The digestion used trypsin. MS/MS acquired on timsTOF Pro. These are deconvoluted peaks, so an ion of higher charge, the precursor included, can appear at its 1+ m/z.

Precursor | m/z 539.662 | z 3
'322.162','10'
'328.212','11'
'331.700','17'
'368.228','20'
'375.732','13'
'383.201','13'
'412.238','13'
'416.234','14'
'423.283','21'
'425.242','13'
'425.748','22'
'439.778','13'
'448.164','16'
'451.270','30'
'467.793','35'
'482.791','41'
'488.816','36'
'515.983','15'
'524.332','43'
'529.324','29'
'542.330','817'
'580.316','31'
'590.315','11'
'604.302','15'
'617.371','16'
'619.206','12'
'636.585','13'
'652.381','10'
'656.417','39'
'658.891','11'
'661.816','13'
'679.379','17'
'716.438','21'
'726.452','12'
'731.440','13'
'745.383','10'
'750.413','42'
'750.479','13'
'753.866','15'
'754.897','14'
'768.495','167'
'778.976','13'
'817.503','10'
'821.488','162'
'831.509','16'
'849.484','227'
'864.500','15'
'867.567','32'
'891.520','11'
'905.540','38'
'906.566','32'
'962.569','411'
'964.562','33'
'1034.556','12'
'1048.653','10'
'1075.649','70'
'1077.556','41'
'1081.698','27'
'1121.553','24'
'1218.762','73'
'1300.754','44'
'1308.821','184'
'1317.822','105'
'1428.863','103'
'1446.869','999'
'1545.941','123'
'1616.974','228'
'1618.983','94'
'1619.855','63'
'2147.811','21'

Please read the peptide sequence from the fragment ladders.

With m/z 539.662 and charge 3+, the precursor has a neutral mass of 1615.964 Da.

y series, C-terminal residue first, counted from water plus a proton (19.018):
y? 542.330: +523.312 = a gap that this step does not resolve
y? 768.495: +226.165 = possibly L/I + L/I
y? 867.567: +99.072 = V
y? 1081.698: +214.131 = a gap that may be L/I + T (this step gives no order)
y? 1218.762: +137.064 = H
y? 1317.822: +99.060 = V
y? 1446.869: +129.047 = E
y? 1545.941: +99.072 = V
The last y ion falls 71.03 short of MH+, which corresponds to A

Here is the b series, read from the N-terminus and starting from a proton (1.007):
b? 750.413: +749.406 = a gap that this step does not resolve
b? 849.484: +99.071 = V
b? 962.569: +113.085 = L/I
b? 1075.649: +113.080 = L/I
From the last b ion to the whole peptide (MH+, less water): 523.31 = a gap that this step does not resolve

From these steps alone: AVEVH<gap 214.131>VLL<gap 523.312>. Any L could be I.

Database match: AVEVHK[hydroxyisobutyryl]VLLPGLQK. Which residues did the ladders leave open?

214.131 Da is K[hydroxyisobutyryl], whose residues add up to 214.132.
523.312 Da is PGLQK, whose residues add up to 523.312.
Calculated mass 1615.966 Da; observed 1615.964 Da.

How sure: highly likely, 90%
Annotated peaks:
542.330 → y5
328.212 → y6++
768.495 → y7
867.567 → y8
1081.698 → y9
1218.762 → y10
1317.822 → y11
1446.869 → y12
1545.941 → y13
515.983 → y13+++
750.413 → b6
849.484 → b7
425.242 → b7++
962.569 → b8
1075.649 → b9
1428.863 → y12-H2O
416.234 → b7-H2O++
529.324 → b9-H2O++
821.488 → a7
1616.974 → prec
451.270 → VHK[hydroxyisobutyryl] internal